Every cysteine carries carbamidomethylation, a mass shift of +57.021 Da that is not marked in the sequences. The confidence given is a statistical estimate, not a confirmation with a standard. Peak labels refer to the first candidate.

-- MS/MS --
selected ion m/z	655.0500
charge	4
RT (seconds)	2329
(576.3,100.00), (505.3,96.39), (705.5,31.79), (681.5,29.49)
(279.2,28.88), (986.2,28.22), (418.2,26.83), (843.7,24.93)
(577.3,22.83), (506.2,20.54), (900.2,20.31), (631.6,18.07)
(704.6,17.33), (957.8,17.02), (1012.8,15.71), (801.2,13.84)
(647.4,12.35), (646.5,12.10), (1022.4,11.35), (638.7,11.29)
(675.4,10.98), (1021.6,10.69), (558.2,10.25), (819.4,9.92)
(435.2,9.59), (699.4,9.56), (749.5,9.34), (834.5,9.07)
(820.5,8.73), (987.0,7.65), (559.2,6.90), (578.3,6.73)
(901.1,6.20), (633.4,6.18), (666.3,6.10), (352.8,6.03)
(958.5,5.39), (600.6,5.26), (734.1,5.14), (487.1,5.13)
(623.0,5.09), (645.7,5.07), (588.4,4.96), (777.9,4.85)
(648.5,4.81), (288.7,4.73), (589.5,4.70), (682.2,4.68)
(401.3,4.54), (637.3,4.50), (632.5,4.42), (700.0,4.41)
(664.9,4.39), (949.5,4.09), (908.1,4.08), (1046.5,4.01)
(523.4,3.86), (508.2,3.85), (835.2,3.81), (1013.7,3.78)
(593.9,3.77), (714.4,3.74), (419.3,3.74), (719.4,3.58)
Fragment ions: y(5)(2+) 288.7 | y(7)(2+) 352.8 | y(3) 418.2 | y(3) M+1 419.3 | y(4) 505.3 | y(4) M+1 506.2 | y(5)-18 or a(5) 558.2 | y(5) 576.3 | y(5) M+1 577.3 | b(16)(3+) 638.7 | y(6) 647.4 | y(6) M+1 648.5 | b(6) 699.4 | b(13)(2+) 777.9 | y(8) 819.4 | b(14)-18(2+) 834.5 | b(14)(2+) 843.7 | b(15)(2+) 900.2 | b(16)(2+) 957.8 | b(17)(2+) 986.2 | b(18)(2+) 1021.6
Putative IDs:
- SDFVHLHTHTEYSMLDGAASNER	99%
Modified residues: none
Formula: C111H165N33O39S
Calculated monoisotopic mass: 2616.1663 Da
Mass error: +1.7 ppm
Bonds covered: 9 of 22
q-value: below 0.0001
Observed mass: 2616.171 Da

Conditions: The sample comes from Cutibacterium granulosum DSM 20700. Protein cleavage by trypsin. The spectra come from Orbitrap Fusion Lumos, and fragmentation was by CID. Expect fragment mass errors of up to 0.5 m/z.